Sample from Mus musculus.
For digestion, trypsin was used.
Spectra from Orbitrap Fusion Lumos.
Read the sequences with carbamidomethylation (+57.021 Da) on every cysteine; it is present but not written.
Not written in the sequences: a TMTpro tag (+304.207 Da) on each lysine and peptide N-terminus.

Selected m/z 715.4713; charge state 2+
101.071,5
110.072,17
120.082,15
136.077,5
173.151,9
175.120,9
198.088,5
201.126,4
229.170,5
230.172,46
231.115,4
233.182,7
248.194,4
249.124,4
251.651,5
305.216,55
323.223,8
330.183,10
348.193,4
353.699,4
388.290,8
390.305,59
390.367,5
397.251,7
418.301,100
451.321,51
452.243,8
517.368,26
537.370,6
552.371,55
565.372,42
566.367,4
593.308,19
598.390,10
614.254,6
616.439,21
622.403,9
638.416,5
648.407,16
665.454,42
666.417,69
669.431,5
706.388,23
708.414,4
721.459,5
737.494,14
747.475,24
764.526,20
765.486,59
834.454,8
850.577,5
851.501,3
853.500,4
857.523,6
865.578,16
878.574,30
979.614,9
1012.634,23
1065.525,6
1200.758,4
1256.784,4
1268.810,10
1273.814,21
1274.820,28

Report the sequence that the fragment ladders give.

The neutral mass calculated from the precursor m/z 715.4713 and charge 2+ is 1428.928 Da.

y-ion ladder, read starting at the C-terminus, from H2O plus a proton (19.018):
y1 451.321: +432.303 = K(+304.21)
y2 552.371: +101.050 = T
y3 665.454: +113.083 = L/I
y4 764.526: +99.072 = V
y5 865.578: +101.052 = T
y6 1012.634: +147.056 = F
End of the y ladder to MH+: 417.30 = L/I with the terminal +304.21

Reading the b ions from the N-terminus, with a proton (1.007) as the start:
b1 418.301: +417.294 = L/I with the terminal +304.21
b2 565.372: +147.071 = F
b3 666.417: +101.045 = T
b4 765.486: +99.069 = V
b5 878.574: +113.088 = L/I
b6 979.614: +101.040 = T
Delta (MH+ - H2O - last b): 432.31 = K(+304.21)

Answer: the peptide is IFTVITK, with calculated mass 1428.920 Da. The masses do not tell L from I, so that choice is not read from the ladders.

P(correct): 0.99
Ions assigned: b1 (418.301); b3 (666.417); b4 (765.486); a1 (390.305); y2 (552.371); intact tag (305.216); y1 (451.321); b2 (565.372); y3 (665.454); b5 (878.574); b4-H2O (747.475); y6 (1012.634); y4 (764.526); y5 (865.578); b3-H2O (648.407); Imm-F (120.082); a4 (737.494); FTV-H2O internal (330.183); b6 (979.614); a2 (537.370); a3 (638.416); a5 (850.577); FT internal (249.124); FTV internal (348.193); FT-H2O internal (231.115); TV internal (201.126)
Apparently also in the isolation window: GCALQCAILSPAFK, charge 3, m/z 715.40; its peaks: b3 (593.308); y2 (598.390); y3 (669.431); b4 (706.388); b5 (834.454); b7 (1065.525)